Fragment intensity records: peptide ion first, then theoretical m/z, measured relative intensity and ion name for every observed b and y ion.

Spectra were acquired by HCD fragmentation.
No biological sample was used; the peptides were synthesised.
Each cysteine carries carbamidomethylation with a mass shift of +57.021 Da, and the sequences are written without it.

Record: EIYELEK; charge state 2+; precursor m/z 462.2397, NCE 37
147.113/91 (y1+)
243.134/47 (b2+)
276.155/83 (y2+)
341.176/4 (y5++)
389.239/100 (y3+)
406.197/31 (b3+)
518.282/71 (y4+)
535.240/7 (b4+)
681.345/72 (y5+)
794.429/2 (y6+)

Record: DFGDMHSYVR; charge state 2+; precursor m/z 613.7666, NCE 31
175.119/34 (y1+)
263.103/41 (b2+)
274.187/10 (y2+)
320.124/23 (b3+)
331.174/31 (y5++)
396.695/35 (y6++)
435.151/30 (b4+)
437.251/21 (y3+)
454.208/18 (y7++)
482.719/83 (y8++)
524.283/100 (y4+)
556.253/69 (y9++)
566.192/3 (b5+)
661.342/88 (y5+)
703.250/9 (b6+)
790.282/7 (b7+)
792.382/51 (y6+)
907.409/22 (y7+)
953.346/3 (b8+)
964.431/92 (y8+)
1052.414/3 (b9+)
1111.499/1 (y9+)

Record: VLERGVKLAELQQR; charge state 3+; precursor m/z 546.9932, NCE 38
175.119/25 (y1+)
213.160/9 (b2+)
272.664/1 (y4++)
303.178/12 (y2+)
391.748/3 (b7++)
431.236/28 (y3+)
448.290/29 (b8++)
483.808/8 (b9++)
493.293/2 (y8++)
498.303/8 (b4+)
544.320/61 (y4+)
548.330/2 (b10++)
555.325/14 (b5+)
571.338/6 (y10++)
649.389/5 (y11++)
654.393/29 (b6+)
673.363/59 (y5+)
713.910/16 (y12++)
744.400/100 (y6+)
770.452/28 (y13++)
782.488/52 (b7+)
857.484/27 (y7+)
895.572/3 (b8+)
966.609/1 (b9+)
985.579/3 (y8+)
1084.647/1 (y9+)
1095.652/1 (b10+)
1141.669/2 (y10+)

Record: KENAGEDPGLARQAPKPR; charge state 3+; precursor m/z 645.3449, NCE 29
175.119/2 (y1+)
258.145/2 (b2+)
272.172/1 (y2+)
372.188/1 (b3+)
426.762/1 (y7++)
443.225/1 (b4+)
497.319/1 (y4+)
568.357/1 (y5+)
595.859/100 (y11++)
629.289/1 (b6+)
653.373/4 (y12++)
696.415/1 (y6+)
717.894/2 (y13++)
719.358/1 (b14++)
744.316/17 (b7+)
746.405/10 (y14++)
781.924/7 (y15++)
838.945/20 (y16++)
903.466/16 (y17++)

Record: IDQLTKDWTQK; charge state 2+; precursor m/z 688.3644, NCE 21
147.113/10 (y1+)
229.118/4 (b2+)
275.171/8 (y2+)
357.177/22 (b3+)
376.219/4 (y3+)
470.261/8 (b4+)
510.280/3 (y8++)
562.298/35 (y4+)
571.309/7 (b5+)
574.309/100 (y9++)
615.312/3 (b10++)
631.822/27 (y10++)
677.325/11 (y5+)
699.404/3 (b6+)
805.420/17 (y6+)
814.430/28 (b7+)
906.468/24 (y7+)
1000.510/4 (b8+)
1019.552/14 (y8+)
1101.557/8 (b9+)
1229.616/9 (b10+)

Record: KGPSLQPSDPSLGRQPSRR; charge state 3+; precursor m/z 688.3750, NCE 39
175.119/100 (y1+)
186.124/5 (b2+)
242.150/5 (b5++)
283.176/3 (b3+)
483.293/3 (b5+)
515.305/3 (y4+)
577.331/94 (y10++)
611.351/7 (b6+)
643.363/3 (y5+)
726.887/14 (y13++)
790.916/3 (y14++)
823.436/3 (b16++)
847.458/4 (y15++)
890.974/5 (y16++)
910.463/12 (b9+)
939.501/3 (y17++)
968.011/4 (y18++)